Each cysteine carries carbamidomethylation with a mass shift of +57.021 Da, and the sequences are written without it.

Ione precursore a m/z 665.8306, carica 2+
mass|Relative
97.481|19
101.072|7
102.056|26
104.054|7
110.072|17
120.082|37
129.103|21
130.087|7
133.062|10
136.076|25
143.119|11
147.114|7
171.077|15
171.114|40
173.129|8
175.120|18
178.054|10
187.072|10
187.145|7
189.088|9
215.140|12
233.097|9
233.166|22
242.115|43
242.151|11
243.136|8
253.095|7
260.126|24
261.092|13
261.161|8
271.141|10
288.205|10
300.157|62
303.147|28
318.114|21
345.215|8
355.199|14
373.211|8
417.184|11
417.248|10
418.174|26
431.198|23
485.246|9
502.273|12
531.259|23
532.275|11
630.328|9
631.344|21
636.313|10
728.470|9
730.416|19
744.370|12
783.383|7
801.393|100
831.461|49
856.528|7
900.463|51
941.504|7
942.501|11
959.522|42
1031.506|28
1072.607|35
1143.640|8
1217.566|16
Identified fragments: 303.147 y2 +HF | 418.174 y3 +D | 531.259 y4 +I | 630.328 y5 +V | 744.370 y6 +N | 801.393 y7 +G | 900.463 y8 +V | 1031.506 y9 +M | 1217.566 y11 +GE | 171.114 b2 +LG | 300.157 b3 +E | 431.198 b4 +M | 143.119 a2 | 187.072 int(GE) | 233.097 int(EM-CO) | 253.095 int(DH) | 261.092 int(EM) | 271.141 int(VGN) | 318.114 int(GEM) | 417.184 int(GEMV) | 102.056 E immonium | 104.054 M immonium | 110.072 H immonium | 120.082 F immonium
Candidate peptides:
- LGEMVGNVIDHF (99%)
PTMs: none
Chemical formula: C59H91N15O18S
Theoretical neutral mass: 1329.6387 Da
Precursor mass error: +6.0 ppm
Cleavages seen: 10 of 11
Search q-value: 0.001
Precursor neutral mass: 1329.647 Da
Peptide ends: one end was not made by the enzyme
Residues whose order the peaks leave open: H11-F12

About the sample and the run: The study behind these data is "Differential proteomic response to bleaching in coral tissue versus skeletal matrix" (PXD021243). Sample details: organism: Montipora capitata; material: skeletal matrix; treatment: non-bleached. Enzymatic digestion was performed using trypsin. The instrument in this experiment was Q Exactive; ions were fragmented by HCD.